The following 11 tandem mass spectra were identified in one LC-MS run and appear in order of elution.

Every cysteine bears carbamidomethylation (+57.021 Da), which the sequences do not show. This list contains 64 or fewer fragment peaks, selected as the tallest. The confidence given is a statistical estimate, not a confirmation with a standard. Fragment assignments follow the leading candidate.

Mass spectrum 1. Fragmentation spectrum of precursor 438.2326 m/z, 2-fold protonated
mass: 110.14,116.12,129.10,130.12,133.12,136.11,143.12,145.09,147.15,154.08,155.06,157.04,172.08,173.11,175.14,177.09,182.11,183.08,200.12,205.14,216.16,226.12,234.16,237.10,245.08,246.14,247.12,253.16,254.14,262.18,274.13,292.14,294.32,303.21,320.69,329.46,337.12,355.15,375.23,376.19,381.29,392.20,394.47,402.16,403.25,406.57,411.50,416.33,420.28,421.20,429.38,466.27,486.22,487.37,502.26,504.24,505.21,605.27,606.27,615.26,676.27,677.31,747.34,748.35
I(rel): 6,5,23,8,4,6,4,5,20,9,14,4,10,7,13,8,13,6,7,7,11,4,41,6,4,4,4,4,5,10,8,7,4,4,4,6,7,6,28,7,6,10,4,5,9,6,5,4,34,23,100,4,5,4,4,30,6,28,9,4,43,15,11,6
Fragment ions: 175.14 (y1), 262.18 (y2), 375.23 (y3), 504.24 (y4), 605.27 (y5), 676.27 (y6), 747.34 (y7), 200.12 (b2), 157.04 (y1-H2O), 245.08 (y2-NH3), 486.22 (y4-H2O), 182.11 (b2-H2O), 253.16 (b3-H2O), 254.14 (b3-NH3), 355.15 (b4-NH3), 172.08 (a2), 429.38 (precursor-H2O^2), 376.19 (y3 13C), 505.21 (y4 13C), 606.27 (y5 13C), 677.31 (y6 13C), 748.35 (y7 13C)
Rank 1: QAATELSR - high
Mass error: -0.2 ppm
Organism: Mus musculus
Residues the ladder does not order: none

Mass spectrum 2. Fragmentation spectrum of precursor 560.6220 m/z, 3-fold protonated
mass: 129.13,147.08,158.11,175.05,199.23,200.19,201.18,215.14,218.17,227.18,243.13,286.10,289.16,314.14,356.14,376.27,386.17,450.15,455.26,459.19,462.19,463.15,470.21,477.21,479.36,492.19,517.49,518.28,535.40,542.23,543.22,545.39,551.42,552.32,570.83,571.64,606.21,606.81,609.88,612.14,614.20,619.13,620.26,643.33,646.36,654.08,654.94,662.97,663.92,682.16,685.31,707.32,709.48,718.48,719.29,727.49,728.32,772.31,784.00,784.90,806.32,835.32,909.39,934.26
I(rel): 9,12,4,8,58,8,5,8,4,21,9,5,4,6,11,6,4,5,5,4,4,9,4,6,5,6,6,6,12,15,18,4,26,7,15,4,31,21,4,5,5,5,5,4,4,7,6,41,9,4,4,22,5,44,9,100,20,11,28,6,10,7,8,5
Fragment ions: 147.08 (y1), 218.17 (y2), 289.16 (y3), 376.27 (y4), 477.21 (y5), 614.20 (y6), 685.31 (y7), 772.31 (y8), 909.39 (y9), 535.40 (y10^2), 570.83 (y11^2), 606.21 (y12^2), 662.97 (y13^2), 727.49 (y14^2), 784.00 (y15^2), 227.18 (b2), 356.14 (b3), 129.13 (y1-H2O), 459.19 (y5-H2O), 718.48 (y14-H2O^2), 199.23 (a2)
Rank 1: IIEIAACHSAHTSAAK - high
Mass error: -1.1 ppm
Organism: Mus musculus
Residues the ladder does not order: none

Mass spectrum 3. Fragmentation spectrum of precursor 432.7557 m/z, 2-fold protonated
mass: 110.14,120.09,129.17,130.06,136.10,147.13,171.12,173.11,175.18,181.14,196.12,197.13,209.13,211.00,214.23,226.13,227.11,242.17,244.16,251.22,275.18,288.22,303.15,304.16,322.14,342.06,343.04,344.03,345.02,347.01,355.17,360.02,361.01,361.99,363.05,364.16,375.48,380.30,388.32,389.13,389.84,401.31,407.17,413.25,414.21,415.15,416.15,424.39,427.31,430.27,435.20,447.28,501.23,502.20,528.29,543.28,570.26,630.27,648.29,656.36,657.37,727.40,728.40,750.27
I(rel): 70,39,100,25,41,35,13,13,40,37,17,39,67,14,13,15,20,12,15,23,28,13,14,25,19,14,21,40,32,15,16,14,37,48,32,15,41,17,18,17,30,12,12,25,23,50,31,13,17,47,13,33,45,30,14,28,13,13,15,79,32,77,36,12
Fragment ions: 175.18 (y1), 430.27 (y4), 543.28 (y5), 656.36 (y6), 727.40 (y7), 209.13 (b2), 322.14 (b3), 435.20 (b4), 413.25 (y4-NH3), 304.16 (b3-H2O), 181.14 (a2), 657.37 (y6 13C), 728.40 (y7 13C)
Rank 1: HALIPGTR - high
Mass error: -1.0 ppm
Organism: Mus musculus
Residues the ladder does not order: P5-T7

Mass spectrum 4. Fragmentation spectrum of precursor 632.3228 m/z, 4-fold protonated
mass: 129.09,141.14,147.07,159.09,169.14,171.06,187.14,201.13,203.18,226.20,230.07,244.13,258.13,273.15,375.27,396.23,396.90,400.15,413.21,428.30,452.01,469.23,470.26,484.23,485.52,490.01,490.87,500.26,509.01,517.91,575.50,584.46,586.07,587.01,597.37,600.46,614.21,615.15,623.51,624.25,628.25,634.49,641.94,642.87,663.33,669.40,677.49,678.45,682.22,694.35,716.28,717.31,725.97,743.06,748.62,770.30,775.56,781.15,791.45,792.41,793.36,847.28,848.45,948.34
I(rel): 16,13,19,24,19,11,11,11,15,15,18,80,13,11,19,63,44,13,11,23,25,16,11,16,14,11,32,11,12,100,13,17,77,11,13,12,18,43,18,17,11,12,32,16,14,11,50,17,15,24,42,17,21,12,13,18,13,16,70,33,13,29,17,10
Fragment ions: 147.07 (y1), 244.13 (y2), 469.23 (y4), 597.37 (y5), 694.35 (y6), 791.45 (y7), 396.23 (y7^2), 748.62 (y21^3), 187.14 (b2), 484.23 (b5), 770.30 (b15^2), 129.09 (y1-H2O), 725.97 (b14-H2O^2), 159.09 (a2), 677.49 (b13^2 or y6-NH3), 792.41 (y7 13C)
Rank 1: DAPAESVAYHAQNNAPVPPKPQPK - high
Mass error: -1.7 ppm
Organism: Mus musculus
Residues the ladder does not order: D1-A2, A4-E5, S6-A15, P16-V17, P21-Q22

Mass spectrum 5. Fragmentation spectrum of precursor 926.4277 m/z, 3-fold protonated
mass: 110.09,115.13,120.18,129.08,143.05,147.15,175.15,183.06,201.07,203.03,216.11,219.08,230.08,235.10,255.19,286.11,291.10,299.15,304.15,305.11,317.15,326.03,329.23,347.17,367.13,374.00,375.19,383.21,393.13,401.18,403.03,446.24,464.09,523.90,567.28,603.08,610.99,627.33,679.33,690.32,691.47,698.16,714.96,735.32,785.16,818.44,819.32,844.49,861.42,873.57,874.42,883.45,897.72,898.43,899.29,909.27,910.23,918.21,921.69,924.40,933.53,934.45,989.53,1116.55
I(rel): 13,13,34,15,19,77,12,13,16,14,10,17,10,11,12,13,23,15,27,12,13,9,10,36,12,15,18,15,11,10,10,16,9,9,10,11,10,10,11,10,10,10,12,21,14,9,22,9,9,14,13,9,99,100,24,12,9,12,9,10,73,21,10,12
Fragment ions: 175.15 (y1), 304.15 (y2), 690.32 (y6), 818.44 (y7), 691.47 (y12^2), 735.32 (y13^2), 897.72 (y16^2), 143.05 (b2), 230.08 (b3), 317.15 (b4), 464.09 (b5), 698.16 (b7), 785.16 (b8), 1116.55 (b22^2), 286.11 (y2-H2O), 299.15 (b4-H2O), 446.24 (b5-H2O), 115.13 (a2), 110.09 (imm. H), 120.18 (imm. F)
Rank 1: AASSFFSSQAPEVSEHPAEQGSLEER - high
Mass error: +1.3 ppm
Organism: Mus musculus
Residues the ladder does not order: F6-S7, Q9-A10, P11-V13, E15-E19, G21-S22, L23-E24

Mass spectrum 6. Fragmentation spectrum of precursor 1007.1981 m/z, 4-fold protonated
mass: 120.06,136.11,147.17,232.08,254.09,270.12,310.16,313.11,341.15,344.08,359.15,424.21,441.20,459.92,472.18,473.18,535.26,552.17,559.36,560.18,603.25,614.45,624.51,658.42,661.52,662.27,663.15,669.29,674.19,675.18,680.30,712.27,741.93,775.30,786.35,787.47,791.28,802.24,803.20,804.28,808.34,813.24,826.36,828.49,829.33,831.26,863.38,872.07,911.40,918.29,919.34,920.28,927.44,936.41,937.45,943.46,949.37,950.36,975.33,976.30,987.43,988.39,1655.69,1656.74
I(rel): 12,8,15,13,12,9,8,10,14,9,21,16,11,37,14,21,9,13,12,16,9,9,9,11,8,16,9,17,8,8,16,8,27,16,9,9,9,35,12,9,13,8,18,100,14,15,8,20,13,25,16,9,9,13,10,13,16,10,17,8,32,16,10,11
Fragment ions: 147.17 (y1), 310.16 (y2), 424.21 (y3), 552.17 (y4), 680.30 (y5), 808.34 (y6), 936.41 (y7), 614.45 (y9^2), 560.18 (b5), 674.19 (b6), 802.24 (b7), 949.37 (b8), 712.27 (b13^2), 535.26 (y4-NH3), 662.27 (y5-H2O or b12^2), 120.06 (imm. F), 136.11 (imm. Y), 803.20 (b7 13C), 937.45 (y7 13C), 950.36 (b8 13C)
Rank 1: HDSYGNQFSTQGTPSSSPFPSQQTTMYQQQQQNYK - fairly high
Mass error: +1.9 ppm
Organism: Mus musculus
Residues the ladder does not order: H1-G5, S9-T13, P14-M26, Y27-Q28

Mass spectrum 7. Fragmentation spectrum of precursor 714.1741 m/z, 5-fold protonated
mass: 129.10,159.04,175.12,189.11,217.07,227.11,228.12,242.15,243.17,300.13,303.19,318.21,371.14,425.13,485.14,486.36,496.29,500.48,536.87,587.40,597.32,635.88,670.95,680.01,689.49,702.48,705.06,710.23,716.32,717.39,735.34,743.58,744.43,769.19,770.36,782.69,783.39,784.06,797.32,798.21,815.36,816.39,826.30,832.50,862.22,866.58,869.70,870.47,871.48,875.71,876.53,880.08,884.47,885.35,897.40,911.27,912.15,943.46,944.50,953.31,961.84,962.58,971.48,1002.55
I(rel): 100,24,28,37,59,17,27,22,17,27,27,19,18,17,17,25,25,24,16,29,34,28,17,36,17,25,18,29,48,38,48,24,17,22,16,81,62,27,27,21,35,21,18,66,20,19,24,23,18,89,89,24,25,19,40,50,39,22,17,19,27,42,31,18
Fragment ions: 175.12 (y1), 425.13 (y3), 496.29 (y4), 597.32 (y5), 797.32 (y7), 884.47 (y8), 971.48 (y9), 486.36 (y9^2), 536.87 (y10^2), 587.40 (y11^2), 680.01 (y13^2), 228.12 (b2), 826.30 (b7), 897.40 (b8), 832.50 (b23^3)
Rank 1: VKPEEENAVLKFPEQAGTLQNATTSSSLTAHLR - high
Mass error: -1.0 ppm
Organism: Mus musculus
Residues the ladder does not order: V1-K2, P3-N7, V9-Q20, N21-A22, S27-L28, H31-L32

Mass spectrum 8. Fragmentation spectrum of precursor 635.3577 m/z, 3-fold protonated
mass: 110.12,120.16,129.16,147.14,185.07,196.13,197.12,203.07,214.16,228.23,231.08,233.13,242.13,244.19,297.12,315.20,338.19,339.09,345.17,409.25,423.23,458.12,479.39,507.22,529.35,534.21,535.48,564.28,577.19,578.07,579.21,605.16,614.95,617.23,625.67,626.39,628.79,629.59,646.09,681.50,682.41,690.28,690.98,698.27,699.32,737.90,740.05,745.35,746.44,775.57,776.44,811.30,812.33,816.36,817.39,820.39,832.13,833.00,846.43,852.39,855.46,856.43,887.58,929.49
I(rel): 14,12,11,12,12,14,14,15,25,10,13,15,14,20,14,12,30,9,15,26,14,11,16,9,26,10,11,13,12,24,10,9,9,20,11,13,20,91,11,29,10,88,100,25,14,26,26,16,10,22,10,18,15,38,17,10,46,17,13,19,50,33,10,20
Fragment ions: 529.35 (y4), 745.35 (y6), 816.36 (y7), 929.49 (y8), 577.19 (y10^2), 690.28 (y12^2), 740.05 (y13^2), 775.57 (y14^2), 832.13 (y15^2), 242.13 (b2), 338.19 (b3-NH3), 507.22 (b5-H2O), 214.16 (a2), 629.59 (precursor-H2O^3), 110.12 (imm. H), 746.44 (y6 13C), 817.39 (y7 13C)
Rank 1: QILAVPESHLASELQLR - high
Mass error: -0.8 ppm
Organism: Mus musculus
Residues the ladder does not order: Q1-I2, P6-E7, S8-H9, S12-E13, L14-R17

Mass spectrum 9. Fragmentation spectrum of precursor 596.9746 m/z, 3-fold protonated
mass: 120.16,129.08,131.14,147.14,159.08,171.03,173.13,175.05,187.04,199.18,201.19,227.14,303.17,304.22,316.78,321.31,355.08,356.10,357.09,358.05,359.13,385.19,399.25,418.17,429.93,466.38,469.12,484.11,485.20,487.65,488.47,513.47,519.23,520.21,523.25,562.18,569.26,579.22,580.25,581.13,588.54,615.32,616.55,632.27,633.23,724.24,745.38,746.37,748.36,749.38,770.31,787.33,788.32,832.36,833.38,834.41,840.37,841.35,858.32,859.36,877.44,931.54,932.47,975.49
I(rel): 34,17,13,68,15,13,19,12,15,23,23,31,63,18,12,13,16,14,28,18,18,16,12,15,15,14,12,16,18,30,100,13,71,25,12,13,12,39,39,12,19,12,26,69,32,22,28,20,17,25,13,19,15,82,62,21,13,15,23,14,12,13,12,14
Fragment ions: 175.05 (y1), 303.17 (y2), 418.17 (y3), 519.23 (y4), 632.27 (y5), 316.78 (y5^2), 745.38 (y6), 832.36 (y7), 931.54 (y8), 466.38 (y8^2), 616.55 (y11^2), 159.08 (b2), 787.33 (b8), 858.32 (b9), 429.93 (b9^2), 579.22 (b12^2), 385.19 (b8-H2O^2), 840.37 (b9-H2O), 520.21 (y4 13C), 633.23 (y5 13C)
Rank 1: ASNGDITQAVSLLTDQR - high
Mass error: +0.3 ppm
Organism: Mus musculus
Residues the ladder does not order: A1-S2, N3-I6, T7-Q8

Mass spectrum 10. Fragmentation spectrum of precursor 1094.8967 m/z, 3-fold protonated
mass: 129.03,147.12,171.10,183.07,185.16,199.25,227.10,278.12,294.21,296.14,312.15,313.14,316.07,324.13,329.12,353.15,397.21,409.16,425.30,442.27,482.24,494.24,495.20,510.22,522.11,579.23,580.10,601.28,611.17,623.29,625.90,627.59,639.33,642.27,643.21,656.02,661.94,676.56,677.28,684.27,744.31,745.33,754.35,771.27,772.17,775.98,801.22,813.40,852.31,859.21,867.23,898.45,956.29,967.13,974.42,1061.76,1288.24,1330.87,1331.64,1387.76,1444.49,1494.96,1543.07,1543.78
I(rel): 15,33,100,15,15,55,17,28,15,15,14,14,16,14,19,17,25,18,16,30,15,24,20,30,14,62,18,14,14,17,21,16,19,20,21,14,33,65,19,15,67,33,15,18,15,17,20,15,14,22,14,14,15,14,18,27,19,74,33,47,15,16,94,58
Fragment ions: 744.31 (y7), 956.29 (y9), 601.28 (y12^2), 1543.78 (y16), 1330.87 (y26^2), 1543.07 (y30^2), 296.14 (b3), 397.21 (b4), 510.22 (b5), 623.29 (b6), 312.15 (b6^2), 316.07 (y3-NH3), 278.12 (b3-H2O), 171.10 (a2), 482.24 (a5), 199.25 (b4^2 or b2), 859.21 (y18^2 or y8), 745.33 (y7 13C)
Rank 1: TPPTLLSTLQYPRPSSGTLASASPDWAGPGTR - fairly high
Mass error: +0.1 ppm
Organism: Mus musculus
Residues the ladder does not order: T1-P2, S7-S16, G17-A20, S21-S23, P24-D25, W26-R32

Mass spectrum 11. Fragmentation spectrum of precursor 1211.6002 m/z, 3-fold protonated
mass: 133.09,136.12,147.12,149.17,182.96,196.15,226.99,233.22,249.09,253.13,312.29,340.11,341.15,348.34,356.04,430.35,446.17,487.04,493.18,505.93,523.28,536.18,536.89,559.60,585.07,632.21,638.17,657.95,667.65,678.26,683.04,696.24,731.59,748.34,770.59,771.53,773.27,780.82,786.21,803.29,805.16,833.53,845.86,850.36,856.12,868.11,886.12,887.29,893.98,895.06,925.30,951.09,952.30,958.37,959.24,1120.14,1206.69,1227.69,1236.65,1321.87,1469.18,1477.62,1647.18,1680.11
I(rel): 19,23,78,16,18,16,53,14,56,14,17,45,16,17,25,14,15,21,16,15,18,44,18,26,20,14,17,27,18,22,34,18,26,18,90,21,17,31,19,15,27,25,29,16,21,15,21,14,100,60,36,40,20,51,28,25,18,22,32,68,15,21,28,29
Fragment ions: 536.18 (y4), 748.34 (y6), 731.59 (y12^2), 780.82 (y13^2), 893.98 (y15^2), 951.09 (y16^2), 249.09 (a2), 1477.62 (a13), 136.12 (imm. Y)
Rank 1: YLPEIM(+15.99)NDGLTNQINNPEVEVDITRPDTFIR - fairly high
Mass error: -1.1 ppm
Organism: Mus musculus
Residues the ladder does not order: Y1-N15, P17-E18, E20-R25, P26-D27, T28-R31

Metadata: Sample from Mus musculus. Experimental condition: material: foetal testis; time: embryonic day 16.5; genotype: Spocd1 HA-tagged (Spocd1HA/+); treatment: benzonase; extract: anti-HA immunoprecipitation. Digested with trypsin. Precursors were fragmented using HCD; instrument: Orbitrap Fusion Lumos. Fragments were measured at unit resolution, so match them within 0.5 m/z.